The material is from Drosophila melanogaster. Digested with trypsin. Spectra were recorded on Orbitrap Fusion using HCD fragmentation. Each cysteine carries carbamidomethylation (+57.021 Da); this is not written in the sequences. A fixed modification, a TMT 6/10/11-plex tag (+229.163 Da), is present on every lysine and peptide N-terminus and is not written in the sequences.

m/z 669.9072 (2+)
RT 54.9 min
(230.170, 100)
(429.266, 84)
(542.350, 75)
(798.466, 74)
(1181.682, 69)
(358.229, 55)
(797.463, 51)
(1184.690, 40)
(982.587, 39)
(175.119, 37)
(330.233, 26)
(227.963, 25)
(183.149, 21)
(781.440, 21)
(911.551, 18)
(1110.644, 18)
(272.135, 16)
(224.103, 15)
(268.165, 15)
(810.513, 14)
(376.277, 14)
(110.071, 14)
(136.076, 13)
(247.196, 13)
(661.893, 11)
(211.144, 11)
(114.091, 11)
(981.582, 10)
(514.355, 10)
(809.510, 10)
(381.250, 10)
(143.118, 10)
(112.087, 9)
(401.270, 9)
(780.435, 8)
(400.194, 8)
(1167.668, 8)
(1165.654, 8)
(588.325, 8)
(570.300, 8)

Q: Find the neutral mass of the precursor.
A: 1337.800 Da = 2 × (m/z − 1.00728).

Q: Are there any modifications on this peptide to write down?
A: None.

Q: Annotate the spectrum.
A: 112.09 is R-NH3 immonium, 175.12 is y1, 183.15 is int. IP-CO, 211.14 is int. IP, 230.17 is whole tag, 268.17 is int. PIG, 272.14 is y2-NH3, 330.23 is a1, 358.23 is b1, 381.25 is int. IPIG, 400.19 is y3-NH3, 401.27 is a2, 429.27 is b2, 514.36 is a3, 542.35 is b3, 570.30 is y5-NH3, 780.44 is y7-NH3, 797.46 is y7, 809.51 is b6, 981.58 is y9

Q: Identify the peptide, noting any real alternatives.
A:
1) QAIPIGLQNR	99%

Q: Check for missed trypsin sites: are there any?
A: Missed cleavages: none.